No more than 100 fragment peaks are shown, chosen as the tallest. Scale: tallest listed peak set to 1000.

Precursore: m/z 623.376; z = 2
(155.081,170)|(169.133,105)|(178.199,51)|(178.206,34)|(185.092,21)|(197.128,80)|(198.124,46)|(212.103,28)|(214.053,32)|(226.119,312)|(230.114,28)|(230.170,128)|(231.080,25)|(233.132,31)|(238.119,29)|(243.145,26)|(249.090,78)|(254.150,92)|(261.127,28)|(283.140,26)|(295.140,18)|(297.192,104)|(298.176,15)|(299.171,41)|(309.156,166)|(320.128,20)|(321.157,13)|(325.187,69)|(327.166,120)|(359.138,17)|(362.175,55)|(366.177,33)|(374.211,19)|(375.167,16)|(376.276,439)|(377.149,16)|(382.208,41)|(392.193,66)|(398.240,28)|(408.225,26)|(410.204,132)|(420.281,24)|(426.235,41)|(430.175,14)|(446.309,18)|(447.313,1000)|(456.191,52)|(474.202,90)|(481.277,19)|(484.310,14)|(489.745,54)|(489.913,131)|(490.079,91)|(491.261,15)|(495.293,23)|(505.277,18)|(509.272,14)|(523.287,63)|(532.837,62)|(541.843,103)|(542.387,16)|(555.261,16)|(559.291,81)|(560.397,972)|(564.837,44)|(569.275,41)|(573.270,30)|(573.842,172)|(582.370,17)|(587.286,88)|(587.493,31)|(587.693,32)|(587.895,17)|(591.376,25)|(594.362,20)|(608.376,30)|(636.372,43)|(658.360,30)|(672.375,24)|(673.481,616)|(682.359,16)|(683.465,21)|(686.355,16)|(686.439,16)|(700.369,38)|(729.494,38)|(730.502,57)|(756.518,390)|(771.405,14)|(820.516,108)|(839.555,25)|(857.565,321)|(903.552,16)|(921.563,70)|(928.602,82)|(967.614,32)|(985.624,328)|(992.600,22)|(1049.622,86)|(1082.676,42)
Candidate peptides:
1. VPGATM(ox)LLAK(tmt) (confidence 99%)
Mods: oxidation on M6 and a TMT 6/10/11-plex tag on K10 | Molecular formula: C53[13C]4H101N12[15N]O15S | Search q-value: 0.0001 | From protein: Methylmalonate-semialdehyde/malonate-semialdehyde dehydrogenase [acylating], mitochondrial (Aldh6a1, Q9EQ20) | Location: 214-223 | Measured neutral mass: 1244.737 Da
Ion assignments: 155.081 [internal PG]; 169.133 [a2]; 197.128 [b2]; 212.103 [internal GAT-H2O]; 226.119 [internal PGA]; 230.114 [internal GAT]; 230.170 [cleaved tag]; 231.080 [internal TM(ox)-H2O]; 233.132 [internal M(ox)L-CO]; 249.090 [internal TM(ox)]; 254.150 [b3]; 261.127 [internal M(ox)L]; 297.192 [a4]; 320.128 [internal ATM(ox)]; 325.187 [b4]; 327.166 [internal PGAT]; 362.175 [internal TM(ox)L]; 374.211 [internal M(ox)LL]; 376.276 [y1]; 377.149 [internal GATM(ox)]; 398.240 [a5]; 408.225 [b5-H2O]; 426.235 [b5]; 447.313 [y2]; 474.202 [internal PGATM(ox)]; 509.272 [b6-CH4SO]; 541.843 [y9-CH4SO²⁺]; 542.387 [y3-H2O]; 555.261 [b6-H2O]; 560.397 [y3]; 564.837 [y9-H2O²⁺]; 573.270 [b6]; 573.842 [y9²⁺]; 587.286 [internal PGATM(ox)L]; 591.376 [p-CH4SO²⁺]; 658.360 [a7]; 673.481 [y4]; 686.355 [b7]; 756.518 [y5-CH4SO]; 820.516 [y5]; 857.565 [y6-CH4SO]; 903.552 [y6-H2O]; 921.563 [y6]; 928.602 [y7-CH4SO]; 985.624 [y8-CH4SO]; 992.600 [y7]; 1049.622 [y8]; 1082.676 [y9-CH4SO]

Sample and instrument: The sample comes from Mus musculus. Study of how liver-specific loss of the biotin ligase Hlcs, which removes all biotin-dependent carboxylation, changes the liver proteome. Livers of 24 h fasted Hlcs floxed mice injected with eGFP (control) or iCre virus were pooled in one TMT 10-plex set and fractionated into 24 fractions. Recorded for this sample: run type: fraction series; material: liver; genotype: Hlcs floxed; time: 24 h fasted; tmt mix: eGFP-injected control and iCre-injected Hlcs liver knockout; fraction: 4. The protein sample was treated with trypsin for digestion. The instrument was Orbitrap Fusion Lumos, and the fragmentation method was HCD.